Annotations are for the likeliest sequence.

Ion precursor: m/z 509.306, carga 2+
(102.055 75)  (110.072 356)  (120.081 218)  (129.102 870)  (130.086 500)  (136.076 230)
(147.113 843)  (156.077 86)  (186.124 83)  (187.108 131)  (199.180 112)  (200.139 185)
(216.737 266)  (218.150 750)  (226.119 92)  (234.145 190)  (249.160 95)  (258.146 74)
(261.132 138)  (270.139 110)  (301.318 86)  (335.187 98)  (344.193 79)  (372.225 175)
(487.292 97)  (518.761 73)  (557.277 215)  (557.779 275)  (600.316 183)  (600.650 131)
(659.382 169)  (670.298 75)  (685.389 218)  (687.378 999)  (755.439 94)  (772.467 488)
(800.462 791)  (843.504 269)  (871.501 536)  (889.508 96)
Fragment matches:
ion	m/z
y1 +K	147.113
y2 +A	218.150
b7	687.378
b7(2+)	344.193
b8 +I	800.462
b9 +A	871.501
y1-H2O	129.102
y1-NH3	130.086
y2-H2O	200.139
b7-H2O(2+)	335.187
a7	659.382
a8	772.467
a9	843.504
Best hit: TGRLTSAIAK (likely)

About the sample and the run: Taxon: Mus musculus. Recorded for this sample: strain: C57BL/10J; extract: SDS lysate, MED FASP LysC and trypsin digest. The peptides come from proteins digested with trypsin. Note that the data were acquired on Q Exactive HF with HCD fragmentation.